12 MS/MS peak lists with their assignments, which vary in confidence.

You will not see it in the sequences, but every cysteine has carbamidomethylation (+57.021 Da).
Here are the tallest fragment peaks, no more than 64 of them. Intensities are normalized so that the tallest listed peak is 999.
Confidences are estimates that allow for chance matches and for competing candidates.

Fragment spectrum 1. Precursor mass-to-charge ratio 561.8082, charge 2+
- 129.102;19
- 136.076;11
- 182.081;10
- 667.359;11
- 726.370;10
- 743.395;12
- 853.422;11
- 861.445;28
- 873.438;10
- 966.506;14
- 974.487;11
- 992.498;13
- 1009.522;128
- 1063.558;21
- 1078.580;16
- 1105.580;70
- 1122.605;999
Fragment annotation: no assignments
Proposed peptide: no peptide assigned

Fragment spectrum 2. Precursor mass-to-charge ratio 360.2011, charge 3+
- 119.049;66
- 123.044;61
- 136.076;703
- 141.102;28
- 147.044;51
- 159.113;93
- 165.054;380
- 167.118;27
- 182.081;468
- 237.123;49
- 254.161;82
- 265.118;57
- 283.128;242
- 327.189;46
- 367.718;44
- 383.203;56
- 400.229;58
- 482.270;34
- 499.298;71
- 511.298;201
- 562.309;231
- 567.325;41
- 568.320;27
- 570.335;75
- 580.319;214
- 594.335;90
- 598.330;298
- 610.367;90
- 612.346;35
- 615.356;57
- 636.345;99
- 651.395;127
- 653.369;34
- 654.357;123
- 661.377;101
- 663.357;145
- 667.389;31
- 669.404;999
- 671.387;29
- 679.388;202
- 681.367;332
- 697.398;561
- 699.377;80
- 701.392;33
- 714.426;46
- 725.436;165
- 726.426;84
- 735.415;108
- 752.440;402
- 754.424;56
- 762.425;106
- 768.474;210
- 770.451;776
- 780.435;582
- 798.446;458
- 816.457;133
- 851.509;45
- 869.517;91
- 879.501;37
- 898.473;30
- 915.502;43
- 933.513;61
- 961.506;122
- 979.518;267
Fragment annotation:
m/z 136.076: imm Y
m/z 182.081: y1
m/z 265.118: y2-H2O
m/z 283.128: y2
m/z 383.203: internal PRE
m/z 482.270: b4
m/z 511.298: internal PREK
m/z 598.330: internal PREKS
m/z 610.367: b5
m/z 669.404: a6
m/z 679.388: b6-H2O
m/z 697.398: b6
m/z 879.501: b8-H2O
m/z 961.506: y8-H2O
m/z 979.518: y8
Proposed peptide: VPREKSVTY
Match confidence: high, 99%

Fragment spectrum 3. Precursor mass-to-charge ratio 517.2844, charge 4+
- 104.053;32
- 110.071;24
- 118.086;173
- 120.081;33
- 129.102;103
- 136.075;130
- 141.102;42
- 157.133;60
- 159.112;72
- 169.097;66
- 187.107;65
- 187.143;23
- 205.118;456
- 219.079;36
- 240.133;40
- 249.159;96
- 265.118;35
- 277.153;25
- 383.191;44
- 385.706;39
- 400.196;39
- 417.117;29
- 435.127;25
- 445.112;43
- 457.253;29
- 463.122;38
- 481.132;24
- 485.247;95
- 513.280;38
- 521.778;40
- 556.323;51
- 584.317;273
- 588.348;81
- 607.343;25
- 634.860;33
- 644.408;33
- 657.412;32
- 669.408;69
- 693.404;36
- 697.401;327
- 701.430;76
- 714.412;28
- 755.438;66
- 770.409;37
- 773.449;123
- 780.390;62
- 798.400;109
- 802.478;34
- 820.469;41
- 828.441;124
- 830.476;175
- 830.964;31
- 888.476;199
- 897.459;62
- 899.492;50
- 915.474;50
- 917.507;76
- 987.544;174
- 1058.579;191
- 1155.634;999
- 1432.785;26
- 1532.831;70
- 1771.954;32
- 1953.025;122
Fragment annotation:
m/z 136.075: imm Y
m/z 141.102: internal PA-CO
m/z 169.097: internal PA
m/z 249.159: a2
m/z 265.118: internal TY
m/z 277.153: b2
m/z 383.191: internal PAVD
m/z 634.860: y11++
m/z 644.408: y5
m/z 755.438: y6-H2O
m/z 770.409: a6
m/z 773.449: y6
m/z 780.390: b6-H2O
m/z 798.400: b6
m/z 830.964: y14++
m/z 888.476: y7
m/z 987.544: y8
m/z 1058.579: y9
m/z 1155.634: y10
m/z 1532.831: y13
m/z 1771.954: y15-H2O
m/z 1953.025: y16
Proposed peptide: LYEKTYLPAVDEKLRDL
Match confidence: high, 99%

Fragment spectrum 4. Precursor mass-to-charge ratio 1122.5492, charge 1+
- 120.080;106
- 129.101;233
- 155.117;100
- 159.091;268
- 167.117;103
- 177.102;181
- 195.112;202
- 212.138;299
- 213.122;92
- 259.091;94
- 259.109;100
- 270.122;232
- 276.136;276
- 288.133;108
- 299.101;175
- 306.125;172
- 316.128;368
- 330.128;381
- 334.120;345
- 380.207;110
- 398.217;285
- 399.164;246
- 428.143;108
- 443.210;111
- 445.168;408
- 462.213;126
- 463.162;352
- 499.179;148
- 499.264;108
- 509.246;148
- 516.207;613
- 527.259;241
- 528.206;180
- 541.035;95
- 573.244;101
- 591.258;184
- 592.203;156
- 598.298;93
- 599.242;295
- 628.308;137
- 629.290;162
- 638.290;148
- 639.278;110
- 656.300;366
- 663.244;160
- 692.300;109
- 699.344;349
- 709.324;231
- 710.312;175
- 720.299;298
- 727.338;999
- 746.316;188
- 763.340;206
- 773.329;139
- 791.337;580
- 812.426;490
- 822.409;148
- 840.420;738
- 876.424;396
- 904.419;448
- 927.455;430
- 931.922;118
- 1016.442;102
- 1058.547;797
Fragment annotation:
m/z 159.091: imm W
m/z 212.138: b2-CH4SO
m/z 276.136: b2
m/z 398.217: b3-CH4SO
m/z 462.213: b3
m/z 527.259: b4-CH4SO
m/z 573.244: b4-H2O
m/z 591.258: b4
m/z 656.300: b5-CH4SO
m/z 692.300: a5
m/z 720.299: b5
m/z 727.338: b6-CH4SO
m/z 763.340: a6
m/z 773.329: b6-H2O
m/z 791.337: b6
m/z 840.420: b7-CH4SO
m/z 876.424: a7
m/z 904.419: b7
m/z 927.455: b8-CH4SO
m/z 1058.547: prec-CH4SO
Proposed peptide: KM[Oxidation]WEEAISL
Match confidence: high, 99%

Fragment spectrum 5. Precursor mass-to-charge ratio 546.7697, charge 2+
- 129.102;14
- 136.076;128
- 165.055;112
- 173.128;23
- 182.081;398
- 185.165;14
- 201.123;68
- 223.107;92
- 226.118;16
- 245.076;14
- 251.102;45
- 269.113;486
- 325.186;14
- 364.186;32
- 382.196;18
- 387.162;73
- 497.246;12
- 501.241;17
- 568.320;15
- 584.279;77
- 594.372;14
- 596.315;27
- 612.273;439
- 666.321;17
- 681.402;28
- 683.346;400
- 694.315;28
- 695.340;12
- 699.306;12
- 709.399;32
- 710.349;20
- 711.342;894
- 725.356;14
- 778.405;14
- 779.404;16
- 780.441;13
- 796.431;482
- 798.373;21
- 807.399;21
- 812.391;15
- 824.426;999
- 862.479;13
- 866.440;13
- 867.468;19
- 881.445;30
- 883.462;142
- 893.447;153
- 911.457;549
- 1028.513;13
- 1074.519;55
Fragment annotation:
m/z 136.076: imm Y
m/z 173.128: internal LS-CO
m/z 182.081: y1
m/z 201.123: internal LS
m/z 226.118: internal PQ
m/z 251.102: y2-H2O
m/z 269.113: y2
m/z 325.186: internal PQV
m/z 364.186: y3-H2O
m/z 382.196: y3
m/z 387.162: b3
m/z 497.246: internal DRPQ
m/z 584.279: a5
m/z 612.273: b5
m/z 683.346: a6
m/z 694.315: b6-NH3
m/z 711.342: b6
m/z 796.431: a7
m/z 807.399: b7-NH3
m/z 824.426: b7
m/z 862.479: y7
m/z 883.462: a8
m/z 893.447: b8-H2O
m/z 911.457: b8
Proposed peptide: DDRPQVLSY
Match confidence: high, 99%

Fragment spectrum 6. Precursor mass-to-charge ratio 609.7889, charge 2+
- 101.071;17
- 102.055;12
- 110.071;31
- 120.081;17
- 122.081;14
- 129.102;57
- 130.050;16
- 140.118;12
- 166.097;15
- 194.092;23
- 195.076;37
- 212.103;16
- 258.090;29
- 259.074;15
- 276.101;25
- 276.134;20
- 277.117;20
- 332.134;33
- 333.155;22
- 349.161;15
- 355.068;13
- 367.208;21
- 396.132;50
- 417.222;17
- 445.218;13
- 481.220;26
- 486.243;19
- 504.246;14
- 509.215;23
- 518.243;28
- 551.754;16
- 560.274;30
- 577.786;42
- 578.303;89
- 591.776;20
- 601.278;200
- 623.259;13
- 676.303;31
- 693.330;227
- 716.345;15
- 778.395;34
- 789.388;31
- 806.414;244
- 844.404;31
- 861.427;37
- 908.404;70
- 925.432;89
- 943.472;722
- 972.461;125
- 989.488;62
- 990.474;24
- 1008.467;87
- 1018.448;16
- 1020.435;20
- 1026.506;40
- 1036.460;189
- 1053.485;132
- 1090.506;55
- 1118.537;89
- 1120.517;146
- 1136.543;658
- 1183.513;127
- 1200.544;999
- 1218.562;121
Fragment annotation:
m/z 101.071: a1
m/z 110.071: imm H
m/z 120.081: imm F
m/z 212.103: b2-CH4SO
m/z 258.090: b2-H2O
m/z 259.074: b2-NH3
m/z 276.101: b2
m/z 276.134: y2-H2O
m/z 277.117: y2-NH3
m/z 349.161: b3-CH4SO
m/z 396.132: b3-NH3
m/z 509.215: b4-NH3
m/z 518.243: b8-H2O++
m/z 577.786: prec-CH4SO++
m/z 578.303: y4
m/z 601.278: prec-NH3++
m/z 623.259: b5-H2O
m/z 676.303: y5-NH3
m/z 693.330: y5
m/z 789.388: y6-NH3
m/z 806.414: y6
m/z 861.427: b7-CH4SO
m/z 908.404: b7-NH3
m/z 925.432: b7
m/z 943.472: y7
m/z 989.488: b8-CH4SO
m/z 1026.506: y8-CH4SO
m/z 1036.460: b8-NH3
m/z 1053.485: b8
m/z 1090.506: y8
m/z 1218.562: prec
Proposed peptide: QM[Oxidation]HLDRQQF
Match confidence: high, 99%

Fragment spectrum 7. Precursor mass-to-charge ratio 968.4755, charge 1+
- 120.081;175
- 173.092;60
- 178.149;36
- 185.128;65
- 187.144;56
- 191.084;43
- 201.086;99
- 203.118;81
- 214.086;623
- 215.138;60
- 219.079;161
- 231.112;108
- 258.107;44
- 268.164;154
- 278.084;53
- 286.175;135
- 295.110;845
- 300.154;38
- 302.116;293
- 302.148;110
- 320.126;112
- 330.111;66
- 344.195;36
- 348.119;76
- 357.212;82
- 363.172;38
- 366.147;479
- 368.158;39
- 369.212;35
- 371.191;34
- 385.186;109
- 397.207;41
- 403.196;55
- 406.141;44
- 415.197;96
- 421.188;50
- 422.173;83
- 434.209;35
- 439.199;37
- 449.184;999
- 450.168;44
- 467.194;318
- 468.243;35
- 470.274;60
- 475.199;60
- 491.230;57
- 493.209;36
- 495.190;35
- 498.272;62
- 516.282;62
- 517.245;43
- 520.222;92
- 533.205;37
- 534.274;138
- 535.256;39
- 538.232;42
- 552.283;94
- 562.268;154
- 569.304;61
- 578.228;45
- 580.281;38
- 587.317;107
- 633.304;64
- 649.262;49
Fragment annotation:
m/z 120.081: imm F
m/z 173.092: internal AT
m/z 185.128: internal IA
m/z 187.144: internal TI-CO
m/z 191.084: internal M[Oxidation]A-CO
m/z 201.086: internal AE
m/z 215.138: internal TI
m/z 219.079: internal M[Oxidation]A
m/z 231.112: b2-CH4SO
m/z 258.107: internal AEG
m/z 268.164: internal ATI-H2O
m/z 286.175: internal ATI
m/z 295.110: b2
m/z 300.154: y3-H2O
m/z 302.116: internal M[Oxidation]AT-H2O
m/z 302.148: b3-CH4SO
m/z 320.126: internal M[Oxidation]AT
m/z 357.212: internal ATIA
m/z 366.147: b3
m/z 371.191: y4-H2O
m/z 403.196: b4-CH4SO
m/z 439.199: a4
m/z 449.184: b4-H2O
m/z 467.194: b4
m/z 516.282: b5-CH4SO
m/z 552.283: a5
m/z 562.268: b5-H2O
m/z 580.281: b5
m/z 587.317: b6-CH4SO
m/z 633.304: b6-H2O
Proposed peptide: FM[Oxidation]ATIAEGL
Match confidence: high, 99%

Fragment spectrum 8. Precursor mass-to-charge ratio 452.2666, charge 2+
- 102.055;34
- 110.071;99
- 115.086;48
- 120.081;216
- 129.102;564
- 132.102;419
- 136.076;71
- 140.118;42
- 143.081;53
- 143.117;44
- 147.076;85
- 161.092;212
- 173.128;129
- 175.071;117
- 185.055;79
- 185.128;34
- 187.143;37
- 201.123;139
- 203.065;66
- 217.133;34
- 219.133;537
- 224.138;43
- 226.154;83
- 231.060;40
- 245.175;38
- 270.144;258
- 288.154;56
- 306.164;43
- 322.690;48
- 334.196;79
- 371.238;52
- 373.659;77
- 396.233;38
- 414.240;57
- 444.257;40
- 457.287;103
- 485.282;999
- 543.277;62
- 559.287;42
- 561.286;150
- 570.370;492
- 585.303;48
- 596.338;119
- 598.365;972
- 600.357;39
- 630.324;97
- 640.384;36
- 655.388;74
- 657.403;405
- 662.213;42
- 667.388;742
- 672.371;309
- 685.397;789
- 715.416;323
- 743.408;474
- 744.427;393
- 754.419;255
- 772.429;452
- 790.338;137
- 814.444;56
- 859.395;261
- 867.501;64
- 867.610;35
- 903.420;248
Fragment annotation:
m/z 132.102: y1
m/z 147.076: internal SS-CO
m/z 175.071: internal SS
m/z 185.128: internal AL
m/z 201.123: y2-H2O
m/z 219.133: y2
m/z 288.154: y3-H2O
m/z 306.164: y3
m/z 334.196: b7-H2O++
m/z 396.233: b4-H2O
m/z 414.240: b4
m/z 457.287: a5
m/z 485.282: b5
m/z 570.370: a6
m/z 598.365: b6
m/z 657.403: a7
m/z 667.388: b7-H2O
m/z 685.397: b7
m/z 754.419: b8-H2O
m/z 772.429: b8
Proposed peptide: RAVSALSSL
Match confidence: low, 60%
Close rivals: SRGALLSSI - low, 40%

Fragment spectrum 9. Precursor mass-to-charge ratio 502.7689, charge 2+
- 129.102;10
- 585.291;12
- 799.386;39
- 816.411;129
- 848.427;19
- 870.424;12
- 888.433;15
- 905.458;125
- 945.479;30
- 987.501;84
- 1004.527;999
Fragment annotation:
m/z 585.291: b5-NH3
m/z 799.386: b7-NH3
m/z 816.411: b7
m/z 848.427: y8
m/z 870.424: b8-NH3
m/z 1004.527: prec
Proposed peptide: RMASRVDAV
Match confidence: fairly high, 90%

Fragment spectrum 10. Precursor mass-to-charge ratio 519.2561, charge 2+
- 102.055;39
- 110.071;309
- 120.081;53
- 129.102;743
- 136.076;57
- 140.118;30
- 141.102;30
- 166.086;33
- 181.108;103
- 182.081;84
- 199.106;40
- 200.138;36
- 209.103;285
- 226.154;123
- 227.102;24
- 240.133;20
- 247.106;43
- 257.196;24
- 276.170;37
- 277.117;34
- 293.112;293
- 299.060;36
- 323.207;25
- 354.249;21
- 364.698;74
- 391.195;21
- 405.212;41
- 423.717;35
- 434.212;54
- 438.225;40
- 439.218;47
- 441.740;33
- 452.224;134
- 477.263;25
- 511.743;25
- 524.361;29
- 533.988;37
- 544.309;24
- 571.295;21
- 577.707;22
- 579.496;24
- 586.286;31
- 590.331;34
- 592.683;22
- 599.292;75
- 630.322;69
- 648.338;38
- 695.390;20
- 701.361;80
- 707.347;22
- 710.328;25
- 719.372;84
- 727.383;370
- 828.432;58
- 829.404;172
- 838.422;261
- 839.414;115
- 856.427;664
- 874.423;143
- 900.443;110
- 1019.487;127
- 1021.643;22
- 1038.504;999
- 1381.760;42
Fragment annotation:
m/z 102.055: imm E
m/z 110.071: imm H
m/z 120.081: imm F
m/z 136.076: imm Y
m/z 181.108: a2
m/z 182.081: y1
m/z 200.138: internal AK
m/z 209.103: b2
m/z 276.170: internal FK
m/z 293.112: y2-H2O
m/z 391.195: internal KDF
m/z 405.212: internal FKE
m/z 434.212: b4-H2O
m/z 439.218: y3
m/z 452.224: b4
m/z 571.295: a5
m/z 586.286: y4
m/z 599.292: b5
m/z 727.383: b6
m/z 828.432: a7
m/z 829.404: y6
m/z 838.422: b7-H2O
m/z 856.427: b7
m/z 900.443: y7
Proposed peptide: HAKDFKEY
Match confidence: high, 99%

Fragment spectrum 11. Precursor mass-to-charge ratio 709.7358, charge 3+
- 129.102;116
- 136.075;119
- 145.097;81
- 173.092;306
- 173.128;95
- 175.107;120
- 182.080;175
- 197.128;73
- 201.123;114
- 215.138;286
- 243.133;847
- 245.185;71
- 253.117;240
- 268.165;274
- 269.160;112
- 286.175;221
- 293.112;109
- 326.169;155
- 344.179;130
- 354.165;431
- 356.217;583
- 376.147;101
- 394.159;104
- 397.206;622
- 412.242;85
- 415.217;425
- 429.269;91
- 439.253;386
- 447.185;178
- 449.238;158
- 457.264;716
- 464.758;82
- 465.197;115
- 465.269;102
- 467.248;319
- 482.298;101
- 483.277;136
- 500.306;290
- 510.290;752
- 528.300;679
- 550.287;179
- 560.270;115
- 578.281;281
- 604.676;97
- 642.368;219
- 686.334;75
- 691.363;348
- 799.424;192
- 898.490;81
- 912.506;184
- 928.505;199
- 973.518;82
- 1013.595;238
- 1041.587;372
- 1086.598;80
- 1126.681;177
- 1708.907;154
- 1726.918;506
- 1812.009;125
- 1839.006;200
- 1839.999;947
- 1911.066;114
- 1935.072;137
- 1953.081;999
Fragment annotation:
m/z 173.128: a2
m/z 175.107: y2
m/z 201.123: b2
m/z 356.217: internal ILE
m/z 464.758: b8++
m/z 642.368: b11++
m/z 928.505: b8
m/z 973.518: y9
m/z 1013.595: a9
m/z 1041.587: b9
m/z 1086.598: y10
m/z 1708.907: b15-H2O
m/z 1726.918: b15
m/z 1812.009: a16
m/z 1839.999: b16
m/z 1935.072: b17-H2O
m/z 1953.081: b17
Proposed peptide: LSEDKKNIILEEGKEILVG
Match confidence: fairly high, 90%

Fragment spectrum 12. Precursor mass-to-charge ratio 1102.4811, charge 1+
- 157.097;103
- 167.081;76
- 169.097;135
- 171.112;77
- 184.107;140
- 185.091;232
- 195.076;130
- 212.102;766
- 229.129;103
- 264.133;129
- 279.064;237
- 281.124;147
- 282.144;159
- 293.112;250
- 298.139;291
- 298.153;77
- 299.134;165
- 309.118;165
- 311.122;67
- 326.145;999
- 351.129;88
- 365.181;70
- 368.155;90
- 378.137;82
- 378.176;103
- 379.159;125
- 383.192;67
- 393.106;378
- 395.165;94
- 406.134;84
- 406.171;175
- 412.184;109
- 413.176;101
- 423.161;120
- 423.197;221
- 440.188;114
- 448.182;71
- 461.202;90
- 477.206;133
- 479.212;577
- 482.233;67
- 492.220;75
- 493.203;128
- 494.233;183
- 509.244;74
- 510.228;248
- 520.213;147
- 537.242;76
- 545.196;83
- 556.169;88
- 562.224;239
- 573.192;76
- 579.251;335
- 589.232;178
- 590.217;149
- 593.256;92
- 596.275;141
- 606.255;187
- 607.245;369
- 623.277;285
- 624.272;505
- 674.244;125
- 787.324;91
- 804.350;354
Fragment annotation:
m/z 157.097: a2
m/z 185.091: b2
m/z 293.112: y2-H2O
m/z 298.139: internal PAE
m/z 299.134: b3
m/z 311.122: y2
m/z 326.145: internal NPN
m/z 412.184: internal NPAE
m/z 423.197: internal PNPN
m/z 440.188: internal NPNN
m/z 461.202: y4-H2O
m/z 479.212: y4
m/z 482.233: a5
m/z 492.220: b5-H2O
m/z 493.203: b5-NH3
m/z 494.233: internal PNNPA
m/z 510.228: b5
m/z 537.242: internal PNPNN
m/z 593.256: y5
m/z 596.275: a6
m/z 606.255: b6-H2O
m/z 607.245: b6-NH3
m/z 623.277: internal PNNPAE
m/z 624.272: b6
m/z 787.324: y7-NH3
m/z 804.350: y7
Proposed peptide: SPNPNNPAEY
Match confidence: high, 99%

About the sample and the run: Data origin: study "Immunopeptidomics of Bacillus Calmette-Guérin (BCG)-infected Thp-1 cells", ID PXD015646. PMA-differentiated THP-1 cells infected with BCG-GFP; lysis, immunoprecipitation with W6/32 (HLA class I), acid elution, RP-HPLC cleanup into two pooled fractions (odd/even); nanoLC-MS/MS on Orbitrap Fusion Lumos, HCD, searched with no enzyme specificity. The samples were not digested with a protease. Instrument: Orbitrap Fusion Lumos.